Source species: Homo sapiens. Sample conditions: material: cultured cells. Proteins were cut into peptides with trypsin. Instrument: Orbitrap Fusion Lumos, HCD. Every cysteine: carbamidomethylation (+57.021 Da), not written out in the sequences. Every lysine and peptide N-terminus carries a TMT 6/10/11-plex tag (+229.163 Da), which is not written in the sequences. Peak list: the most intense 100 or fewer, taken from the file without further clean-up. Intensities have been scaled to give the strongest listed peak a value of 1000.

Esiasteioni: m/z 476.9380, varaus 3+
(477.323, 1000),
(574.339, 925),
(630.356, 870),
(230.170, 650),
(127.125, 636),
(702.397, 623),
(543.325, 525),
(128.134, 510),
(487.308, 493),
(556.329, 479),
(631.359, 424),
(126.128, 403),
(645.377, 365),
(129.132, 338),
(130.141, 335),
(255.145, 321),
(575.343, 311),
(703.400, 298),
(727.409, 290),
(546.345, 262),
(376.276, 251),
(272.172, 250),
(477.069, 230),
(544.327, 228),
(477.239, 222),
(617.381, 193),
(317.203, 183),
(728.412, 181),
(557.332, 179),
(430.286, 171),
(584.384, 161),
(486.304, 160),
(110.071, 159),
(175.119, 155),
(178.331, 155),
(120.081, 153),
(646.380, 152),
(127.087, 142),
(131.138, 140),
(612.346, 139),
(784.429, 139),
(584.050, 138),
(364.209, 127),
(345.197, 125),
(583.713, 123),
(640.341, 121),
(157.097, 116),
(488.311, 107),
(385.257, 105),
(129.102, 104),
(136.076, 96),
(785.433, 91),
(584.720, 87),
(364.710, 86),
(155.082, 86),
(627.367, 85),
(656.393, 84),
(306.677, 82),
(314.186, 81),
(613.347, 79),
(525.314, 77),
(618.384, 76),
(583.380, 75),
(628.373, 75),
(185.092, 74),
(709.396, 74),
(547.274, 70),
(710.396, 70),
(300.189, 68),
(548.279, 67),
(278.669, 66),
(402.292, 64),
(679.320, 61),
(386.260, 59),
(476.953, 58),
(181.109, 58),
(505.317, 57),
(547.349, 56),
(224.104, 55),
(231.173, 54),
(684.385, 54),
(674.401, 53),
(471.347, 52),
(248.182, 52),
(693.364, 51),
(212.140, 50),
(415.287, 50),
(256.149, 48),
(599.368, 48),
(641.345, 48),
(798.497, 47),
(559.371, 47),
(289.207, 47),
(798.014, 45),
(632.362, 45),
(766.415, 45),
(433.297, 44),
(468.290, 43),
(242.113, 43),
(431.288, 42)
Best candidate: SLGSAGPSGTLPR
Assignment confidence: 99%
Modified residues: only the fixed ones | Molecular formula: C58[13C]4H106N17[15N]O20 | Monoisotopic mass: 1427.7935 Da | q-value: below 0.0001
Annotated peaks: 126.128 (reporter ion), 127.087 (int GP-CO), 127.125 (reporter ion), 128.134 (reporter ion), 129.132 (reporter ion), 130.141 (reporter ion), 131.138 (reporter ion), 155.082 (int GP), 157.097 (int PS-CO), 175.119 (y1), 185.092 (int PS), 224.104 (int GPS-H2O), 230.170 (cleaved tag), 231.173 (cleaved tag M+1), 242.113 (int GPS), 255.145 (y2-NH3), 256.149 (y2-NH3 M+1), 272.172 (y2), 289.207 (a1), 306.677 (y6-H2O^2+), 317.203 (b1), 364.209 (y7^2+), 364.710 (y7^2+ M+1), 385.257 (y3), 386.260 (y3 M+1), 402.292 (a2), 430.286 (b2), 431.288 (b2 M+1), 468.290 (y4-H2O), 486.304 (y4), 487.308 (b3), 488.311 (b3 M+1), 525.314 (y5-H2O), 543.325 (y5), 544.327 (y5 M+1), 546.345 (a4), 547.349 (a4 M+1), 556.329 (b4-H2O), 557.332 (b4-H2O M+1), 574.339 (b4), 575.343 (b4 M+1), 612.346 (y6-H2O), 613.347 (y6-H2O M+1), 617.381 (a5), 618.384 (a5 M+1), 627.367 (b5-H2O), 630.356 (y6), 631.359 (y6 M+1), 632.362 (y6 M+2), 645.377 (b5), 646.380 (b5 M+1), 674.401 (a6), 684.385 (b6-H2O), 702.397 (b6), 703.400 (b6 M+1), 709.396 (y7-H2O), 727.409 (y7), 728.412 (y7 M+1), 766.415 (y8-H2O), 784.429 (y8), 785.433 (y8 M+1)